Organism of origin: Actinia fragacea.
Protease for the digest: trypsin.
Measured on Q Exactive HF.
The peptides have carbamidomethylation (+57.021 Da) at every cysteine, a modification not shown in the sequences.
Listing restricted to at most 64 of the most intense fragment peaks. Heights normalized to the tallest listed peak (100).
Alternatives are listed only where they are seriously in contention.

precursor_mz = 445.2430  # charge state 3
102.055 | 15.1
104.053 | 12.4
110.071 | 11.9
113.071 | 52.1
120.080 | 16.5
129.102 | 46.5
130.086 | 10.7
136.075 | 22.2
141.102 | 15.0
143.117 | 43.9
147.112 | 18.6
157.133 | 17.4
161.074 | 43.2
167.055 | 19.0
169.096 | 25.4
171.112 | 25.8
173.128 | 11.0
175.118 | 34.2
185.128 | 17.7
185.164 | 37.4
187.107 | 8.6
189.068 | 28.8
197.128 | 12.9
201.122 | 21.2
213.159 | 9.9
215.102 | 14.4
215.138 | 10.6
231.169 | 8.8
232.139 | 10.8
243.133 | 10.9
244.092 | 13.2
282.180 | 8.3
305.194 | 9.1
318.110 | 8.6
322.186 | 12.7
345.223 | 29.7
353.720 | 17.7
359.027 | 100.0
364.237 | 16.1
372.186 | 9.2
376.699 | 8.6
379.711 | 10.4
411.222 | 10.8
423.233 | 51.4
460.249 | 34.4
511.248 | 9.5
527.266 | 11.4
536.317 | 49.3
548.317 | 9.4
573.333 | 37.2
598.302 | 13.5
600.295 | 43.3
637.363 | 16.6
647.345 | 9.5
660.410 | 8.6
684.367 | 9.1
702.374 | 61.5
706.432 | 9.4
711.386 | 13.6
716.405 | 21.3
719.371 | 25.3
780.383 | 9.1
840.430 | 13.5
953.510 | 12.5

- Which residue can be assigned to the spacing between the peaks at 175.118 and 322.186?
  The gap amounts to 147.068; the matching residue is phenylalanine (F) at residue mass 147.068.

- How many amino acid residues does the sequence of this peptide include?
  Residue count: 11.

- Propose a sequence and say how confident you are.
  KNEIDPTLTFR - firm, 99%

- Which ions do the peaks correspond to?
  113.07: b2-H2O^2, 423.23: y3, 536.32: y4, 600.30: b5, 175.12: y1, 716.41: y6-H2O, 637.36: y5, 120.08: Imm-F, 102.06: Imm-E, 322.19: y2, 372.19: b3, 780.38: b7-H2O

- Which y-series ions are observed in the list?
  y1, y2, y3, y4 and y5.

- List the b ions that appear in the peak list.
  b3 and b5.

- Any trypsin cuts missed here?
  1; cleavage was missed after K1.